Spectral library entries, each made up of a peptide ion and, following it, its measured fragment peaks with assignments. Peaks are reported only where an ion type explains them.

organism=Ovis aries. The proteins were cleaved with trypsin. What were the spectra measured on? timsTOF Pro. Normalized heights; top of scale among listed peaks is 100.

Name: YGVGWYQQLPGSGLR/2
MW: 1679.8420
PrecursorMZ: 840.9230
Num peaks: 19
489.279 5 y5
535.266 27 a5
551.287 7 y10-NH3²⁺
563.259 9 b5
586.329 100 y6
652.841 3 y11²⁺
698.335 6 a6
699.415 23 y7
726.331 4 b6
827.467 8 y8
831.927 5 precursor-H2O²⁺
832.428 8 precursor-NH3²⁺
955.536 17 y9
982.443 3 b8
1095.530 3 b9
1096.525 3 b9 13C
1118.596 22 y10
1304.689 4 y11
1361.713 3 y12
Match confidence: 90%

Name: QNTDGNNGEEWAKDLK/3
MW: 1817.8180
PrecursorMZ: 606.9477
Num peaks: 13
260.201 78 y2
375.219 57 y3
441.181 41 b4-H2O
501.249 100 y8-NH3²⁺
538.270 83 y9²⁺
574.349 54 y5
595.286 59 y10²⁺
600.934 60 precursor-H2O³⁺
680.826 68 y12²⁺
729.822 64 y13-NH3²⁺
738.343 40 y13²⁺
760.438 68 y6
871.466 41 y7-H2O
Match confidence: 99%

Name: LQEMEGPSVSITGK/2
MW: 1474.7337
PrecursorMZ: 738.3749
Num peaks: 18
242.151 30 b2
258.108 21 int QE
305.182 39 y3
343.196 15 a3
371.191 100 b3
418.263 10 y4
502.235 42 b4
505.295 65 y5
631.273 31 b5
672.822 16 y13-H2O²⁺
729.847 23 precursor-NH3²⁺
788.447 22 y8
845.473 71 y9
953.438 16 b9-H2O
956.489 15 y10-H2O
974.515 36 y10
1105.552 40 y11
1234.602 90 y12
Match confidence: 99%

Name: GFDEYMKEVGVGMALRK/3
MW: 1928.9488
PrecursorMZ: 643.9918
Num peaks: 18
320.123 13 b3
338.201 13 y6²⁺
408.141 8 int DEY
416.248 7 y8²⁺
487.333 28 y4
530.302 11 y10²⁺
575.956 8 y15³⁺
594.345 24 y11²⁺
612.226 7 b5
618.377 12 y5
659.870 10 y12²⁺
675.401 100 y6
741.397 19 y13²⁺
774.462 7 y7
831.479 27 y8
863.436 36 y15²⁺
1059.593 13 y10
1156.507 13 b10
Match confidence: 99%